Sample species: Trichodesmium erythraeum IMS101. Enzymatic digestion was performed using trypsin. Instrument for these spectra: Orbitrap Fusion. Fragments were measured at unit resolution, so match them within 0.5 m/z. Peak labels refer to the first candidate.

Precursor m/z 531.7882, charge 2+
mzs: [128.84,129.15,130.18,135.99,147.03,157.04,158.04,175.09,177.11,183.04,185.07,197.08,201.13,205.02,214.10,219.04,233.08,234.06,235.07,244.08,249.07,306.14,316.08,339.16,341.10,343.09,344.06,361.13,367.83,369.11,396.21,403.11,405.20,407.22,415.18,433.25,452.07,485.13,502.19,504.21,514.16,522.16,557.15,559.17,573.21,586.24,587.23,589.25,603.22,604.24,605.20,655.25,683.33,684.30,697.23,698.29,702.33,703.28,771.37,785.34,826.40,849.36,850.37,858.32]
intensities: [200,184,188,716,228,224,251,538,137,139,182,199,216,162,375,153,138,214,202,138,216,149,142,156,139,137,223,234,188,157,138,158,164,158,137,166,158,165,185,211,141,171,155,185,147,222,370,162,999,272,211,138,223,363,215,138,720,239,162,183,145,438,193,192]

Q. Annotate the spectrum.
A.
157.04  y1-H2O
158.04  y1-NH3
175.09  y1
197.08  b2-NH3
214.10  b2
343.09  b3-H2O
344.06  b3-NH3
361.13  b3
403.11  y3
502.19  y4
586.24  y5-NH3
603.22  y5
604.24  y5 13C
702.33  y6
703.28  y6 13C
849.36  y7
850.37  y7 13C

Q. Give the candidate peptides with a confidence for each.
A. VNFVTVNNR
Conf.: 99%
Also possible: nothing close